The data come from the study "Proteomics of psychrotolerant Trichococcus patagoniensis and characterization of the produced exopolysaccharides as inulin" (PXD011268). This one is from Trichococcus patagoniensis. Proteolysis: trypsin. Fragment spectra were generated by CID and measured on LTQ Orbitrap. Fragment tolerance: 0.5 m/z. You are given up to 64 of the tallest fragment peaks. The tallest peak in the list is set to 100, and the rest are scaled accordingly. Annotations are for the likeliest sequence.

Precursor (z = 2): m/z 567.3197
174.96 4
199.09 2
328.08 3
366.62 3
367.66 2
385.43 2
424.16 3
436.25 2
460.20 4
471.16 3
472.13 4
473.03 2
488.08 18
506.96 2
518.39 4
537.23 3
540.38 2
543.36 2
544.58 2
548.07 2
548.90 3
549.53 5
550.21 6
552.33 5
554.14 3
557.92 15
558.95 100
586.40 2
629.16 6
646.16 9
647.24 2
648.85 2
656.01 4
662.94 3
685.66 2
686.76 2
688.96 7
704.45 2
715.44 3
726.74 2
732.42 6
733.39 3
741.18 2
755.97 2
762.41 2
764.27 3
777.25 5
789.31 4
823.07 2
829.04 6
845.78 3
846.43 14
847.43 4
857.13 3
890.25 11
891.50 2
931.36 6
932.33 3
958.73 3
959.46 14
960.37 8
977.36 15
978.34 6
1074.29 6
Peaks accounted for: 174.96 y1 +R | 646.16 y6 | 777.25 y7 +M | 890.25 y8 +L | 977.36 y9 +S | 488.08 b4 | 732.42 b6 +PF | 789.31 b7 +G | 846.43 b8 +G | 959.46 b9 +I | 328.08 y3-NH3 | 629.16 y6-NH3 | 471.16 b4-NH3 | 460.20 a4 | 557.92 precursor-H2O^2 | 647.24 y6 M+1 | 733.39 b6 M+1 | 847.43 b8 M+1 | 978.34 y9 M+1
Peptide call: RSLMPFGGIR (99%)
Monoisotopic mass: 1132.6175 Da; Matched intensity: 38%; Cleavages seen: 8 of 9; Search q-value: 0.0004; Observed mass: 1132.625 Da; Order taken from the database: P5-F6